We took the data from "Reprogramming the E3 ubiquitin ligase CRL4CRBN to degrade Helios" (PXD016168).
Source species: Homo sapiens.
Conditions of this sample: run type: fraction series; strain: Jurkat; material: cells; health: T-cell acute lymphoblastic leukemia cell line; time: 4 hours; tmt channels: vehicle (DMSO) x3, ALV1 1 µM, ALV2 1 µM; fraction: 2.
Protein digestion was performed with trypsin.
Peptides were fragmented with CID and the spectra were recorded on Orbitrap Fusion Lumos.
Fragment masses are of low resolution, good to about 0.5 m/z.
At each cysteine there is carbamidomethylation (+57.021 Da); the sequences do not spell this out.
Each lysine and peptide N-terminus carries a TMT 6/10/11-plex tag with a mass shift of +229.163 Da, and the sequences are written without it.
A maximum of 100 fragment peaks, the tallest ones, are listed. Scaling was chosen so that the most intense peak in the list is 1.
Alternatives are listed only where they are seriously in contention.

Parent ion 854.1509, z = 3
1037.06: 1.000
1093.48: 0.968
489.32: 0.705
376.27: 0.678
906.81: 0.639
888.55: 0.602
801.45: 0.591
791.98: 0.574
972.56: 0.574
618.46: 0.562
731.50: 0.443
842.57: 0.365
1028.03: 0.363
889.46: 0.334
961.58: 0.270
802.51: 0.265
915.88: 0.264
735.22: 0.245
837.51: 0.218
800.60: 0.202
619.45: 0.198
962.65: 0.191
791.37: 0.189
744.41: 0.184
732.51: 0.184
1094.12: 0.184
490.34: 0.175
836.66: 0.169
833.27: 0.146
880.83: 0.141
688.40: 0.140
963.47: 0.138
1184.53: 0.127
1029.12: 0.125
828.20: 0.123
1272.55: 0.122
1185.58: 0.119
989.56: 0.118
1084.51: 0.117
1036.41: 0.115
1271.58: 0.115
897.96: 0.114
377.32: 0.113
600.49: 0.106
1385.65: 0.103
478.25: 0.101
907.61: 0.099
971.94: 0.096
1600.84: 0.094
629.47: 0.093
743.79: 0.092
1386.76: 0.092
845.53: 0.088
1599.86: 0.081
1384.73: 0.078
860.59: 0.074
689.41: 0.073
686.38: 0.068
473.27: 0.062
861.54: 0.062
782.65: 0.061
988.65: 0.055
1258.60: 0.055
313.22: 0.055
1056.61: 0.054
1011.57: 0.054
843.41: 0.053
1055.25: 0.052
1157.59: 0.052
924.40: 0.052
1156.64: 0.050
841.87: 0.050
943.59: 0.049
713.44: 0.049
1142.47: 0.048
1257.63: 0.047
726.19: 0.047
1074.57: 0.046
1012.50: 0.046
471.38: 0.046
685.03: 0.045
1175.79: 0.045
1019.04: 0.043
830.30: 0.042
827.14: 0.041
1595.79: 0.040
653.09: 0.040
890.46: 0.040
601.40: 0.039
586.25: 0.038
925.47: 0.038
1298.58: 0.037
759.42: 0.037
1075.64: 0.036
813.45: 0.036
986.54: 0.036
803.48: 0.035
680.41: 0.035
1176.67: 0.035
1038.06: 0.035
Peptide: TM[Oxidation]PILSPGNTQTLTELELK (0.99)
Elemental formula: C107[13C]8H196N24[15N]2O36S; Precursor error: +2.9 ppm; Protein match: Nuclear pore complex protein Nup85 (NUP85, Q9BW27); Organism: Homo sapiens; Order not shown by the fragments: T1-M2, P3-I4, P7-N9
Ion assignments: 376.27 y1, 489.32 y2, 618.46 y3, 731.50 y4, 860.59 y5, 961.58 y6, 1074.57 y7, 1175.79 y8, 880.83 y14(2+), 478.25 b2, 688.40 b4, 801.45 b5, 888.55 b6, 1156.64 b9, 1257.63 b10, 629.47 b10(2+), 1385.65 b11, 743.79 b12(2+), 1599.86 b13, 800.60 b13(2+), 915.88 b15(2+), 971.94 b16(2+), 1036.41 b17(2+), 1093.48 b18(2+), 471.38 y2-H2O, 600.49 y3-H2O, 713.44 y4-H2O, 943.59 y6-H2O, 1056.61 y7-H2O, 828.20 y13-H2O(2+), 791.37 b13-H2O(2+), 906.81 b15-H2O(2+), 377.32 y1 iso1, 490.34 y2 iso1, 619.45 y3 iso1, 689.41 b4 iso1, 732.51 y4 iso1, 802.51 b5 iso1, 889.46 b6 iso1, 962.65 y6 iso1, 1075.64 y7 iso1, 1176.67 y8 iso1, 1386.76 b11 iso1, 1600.84 b13 iso1